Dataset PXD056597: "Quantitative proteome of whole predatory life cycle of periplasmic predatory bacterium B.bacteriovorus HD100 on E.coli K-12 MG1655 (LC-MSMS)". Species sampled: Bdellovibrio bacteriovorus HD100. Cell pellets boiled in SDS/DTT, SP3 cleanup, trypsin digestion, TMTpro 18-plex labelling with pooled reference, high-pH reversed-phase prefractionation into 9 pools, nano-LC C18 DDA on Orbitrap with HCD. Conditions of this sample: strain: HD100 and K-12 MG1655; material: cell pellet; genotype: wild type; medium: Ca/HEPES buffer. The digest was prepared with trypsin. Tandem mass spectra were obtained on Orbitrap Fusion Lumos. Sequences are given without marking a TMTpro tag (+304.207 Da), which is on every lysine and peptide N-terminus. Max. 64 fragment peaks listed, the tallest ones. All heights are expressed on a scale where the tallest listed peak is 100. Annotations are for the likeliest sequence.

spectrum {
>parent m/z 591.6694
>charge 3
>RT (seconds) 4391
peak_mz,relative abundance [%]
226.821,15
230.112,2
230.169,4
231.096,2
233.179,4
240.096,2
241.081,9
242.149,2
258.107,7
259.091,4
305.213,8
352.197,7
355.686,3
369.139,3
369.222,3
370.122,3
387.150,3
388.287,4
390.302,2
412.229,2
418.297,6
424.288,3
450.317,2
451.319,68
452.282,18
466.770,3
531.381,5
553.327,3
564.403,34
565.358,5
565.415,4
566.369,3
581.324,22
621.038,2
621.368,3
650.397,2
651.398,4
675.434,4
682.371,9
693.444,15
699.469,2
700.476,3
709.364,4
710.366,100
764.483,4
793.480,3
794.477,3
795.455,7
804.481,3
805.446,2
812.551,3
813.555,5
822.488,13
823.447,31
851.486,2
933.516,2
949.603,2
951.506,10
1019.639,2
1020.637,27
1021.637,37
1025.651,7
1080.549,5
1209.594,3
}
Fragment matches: {"y1 +K": 451.319, "y2 +I": 564.403, "y3 +E": 693.444, "y4 +E": 822.488, "b1 +F": 452.282, "b2 +E": 581.324, "b3 +E": 710.366, "b4 +I": 823.447, "b5 +Q": 951.506, "b6 +E": 1080.549, "b7 +E": 1209.594, "y3-H2O": 675.434, "y4-H2O": 804.481, "y5-H2O++": 466.770, "b4-H2O": 805.446, "a1": 424.288, "a2": 553.327, "a3": 682.371, "a4": 795.455, "QE-CO internal": 230.112, "EE-CO internal": 231.096, "QE-H2O internal": 240.096, "EE-H2O internal": 241.081, "IQ internal": 242.149, "QE internal": 258.107, "EE internal": 259.091, "QEE-H2O internal": 369.139, "QEE internal": 387.150, "cleaved tag": 305.213}
Peptide candidates: {"FEEIQEEIK": "99%"}
Modified residues: only the fixed ones; Chemical formula: C68[13C]14H131N13[15N]4O25; Mass error: +0.6 ppm; Explained intensity: 68%; Bonds covered: 8 of 8; Protein match: Chaperone protein DnaK (dnaK, Q6MNF8); Organism: Bdellovibrio bacteriovorus; Order taken from the database: none
Probable co-eluting peptide: ILPALPPR (2+), giving y3 369.222, b2 531.381, y6 650.397, b4 699.469, b5 812.551